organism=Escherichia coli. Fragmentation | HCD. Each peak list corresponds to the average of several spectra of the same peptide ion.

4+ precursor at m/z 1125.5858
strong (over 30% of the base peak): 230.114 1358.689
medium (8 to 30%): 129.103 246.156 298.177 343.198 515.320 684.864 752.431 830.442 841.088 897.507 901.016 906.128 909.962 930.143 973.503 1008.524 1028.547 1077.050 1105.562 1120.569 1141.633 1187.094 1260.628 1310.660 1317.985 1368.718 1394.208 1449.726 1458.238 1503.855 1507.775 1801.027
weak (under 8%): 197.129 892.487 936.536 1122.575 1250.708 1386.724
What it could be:
- KILQDEGLMISASVVQAPVFYGHAQMVNFEALRPLAAEEAR - strong, 90%
Modifications: none
Molecular formula: C201H320N54O59S2
Calculated mass: 4498.3141 Da
Explained intensity: 60%
Cleavages seen: 14 of 40
Protein: USG-1 protein (usg, P08390)
Position in protein: 222-262
Residues the ladder does not order: K1-L8, S11-S13, P18-V19, A24-E39, A40-R41
Peaks accounted for:
197.13	PV internal
246.16	y2
684.86	b13-H2O 2+
892.49	b17 2+
897.51	b8
906.13	y24 3+
1008.52	y18 2+
1028.55	b9
1077.05	y19 2+
1105.56	y20 2+
1141.63	b10
1187.09	y21 2+
1260.63	y22 2+
1358.69	y24 2+
1368.72	b13-H2O
1386.72	b13
1394.21	y25 2+
1449.73	y26-NH3 2+
1458.24	y26 2+
1507.78	y27 2+